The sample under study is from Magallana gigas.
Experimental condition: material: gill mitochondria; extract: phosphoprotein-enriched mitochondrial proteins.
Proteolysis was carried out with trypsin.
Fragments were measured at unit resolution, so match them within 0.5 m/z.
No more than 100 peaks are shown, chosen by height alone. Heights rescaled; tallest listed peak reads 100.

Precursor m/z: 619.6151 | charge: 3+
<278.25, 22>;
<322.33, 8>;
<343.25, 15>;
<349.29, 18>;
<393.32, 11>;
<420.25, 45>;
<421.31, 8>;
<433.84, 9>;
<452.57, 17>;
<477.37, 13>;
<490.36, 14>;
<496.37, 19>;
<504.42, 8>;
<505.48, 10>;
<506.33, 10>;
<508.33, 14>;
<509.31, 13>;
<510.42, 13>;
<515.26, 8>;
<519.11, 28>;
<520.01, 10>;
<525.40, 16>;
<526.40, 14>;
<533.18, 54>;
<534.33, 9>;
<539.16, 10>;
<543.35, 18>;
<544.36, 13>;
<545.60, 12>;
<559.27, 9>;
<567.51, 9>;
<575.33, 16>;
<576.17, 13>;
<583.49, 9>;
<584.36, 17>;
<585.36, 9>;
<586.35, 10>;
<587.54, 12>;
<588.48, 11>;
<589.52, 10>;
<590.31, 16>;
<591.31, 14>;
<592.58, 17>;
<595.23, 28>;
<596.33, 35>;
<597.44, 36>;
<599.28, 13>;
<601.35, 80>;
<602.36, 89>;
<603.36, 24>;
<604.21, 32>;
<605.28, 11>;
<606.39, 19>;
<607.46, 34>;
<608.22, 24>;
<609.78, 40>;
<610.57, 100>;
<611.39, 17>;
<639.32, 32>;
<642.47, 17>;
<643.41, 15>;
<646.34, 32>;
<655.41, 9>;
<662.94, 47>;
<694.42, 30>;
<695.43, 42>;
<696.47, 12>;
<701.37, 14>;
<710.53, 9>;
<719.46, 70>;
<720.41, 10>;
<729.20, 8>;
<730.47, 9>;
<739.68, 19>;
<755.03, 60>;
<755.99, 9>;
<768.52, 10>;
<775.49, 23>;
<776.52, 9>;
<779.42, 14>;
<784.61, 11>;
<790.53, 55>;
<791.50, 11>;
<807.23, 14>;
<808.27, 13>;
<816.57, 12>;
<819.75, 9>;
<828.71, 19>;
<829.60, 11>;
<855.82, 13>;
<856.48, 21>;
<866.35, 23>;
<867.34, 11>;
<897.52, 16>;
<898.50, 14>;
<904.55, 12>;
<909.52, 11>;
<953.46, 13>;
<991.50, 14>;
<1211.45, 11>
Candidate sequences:
1) M(ox)EDTEPFSEELLAAMK, very high
Modified residues: oxidation on M1 | Matched intensity: 34% | Bond coverage: 8 of 15 | From protein: Guanine nucleotide-binding protein G(O) subunit alpha (CGI_10014759, K1R2S6) | Residues the ladder does not order: M1-F7, M15-K16
Labelled peaks: 278.25 y2, 349.29 y3, 420.25 y4, 533.18 y5, 646.34 y6, 775.49 y7, 904.55 y8, 991.50 y9, 496.37 y9²⁺, 866.35 b7, 953.46 b8, 477.37 b8²⁺, 1211.45 b10, 606.39 b10²⁺, 662.94 b11²⁺, 755.03 b13²⁺, 790.53 b14²⁺, 604.21 b5-H2O, 597.44 b10-H2O²⁺, 719.46 b12²⁺ or b6, 855.82 b15²⁺ or y15²⁺, 421.31 y4 isotope, 534.33 y5 isotope, 605.28 b5-H2O isotope, 776.52 y7 isotope, 867.34 b7 isotope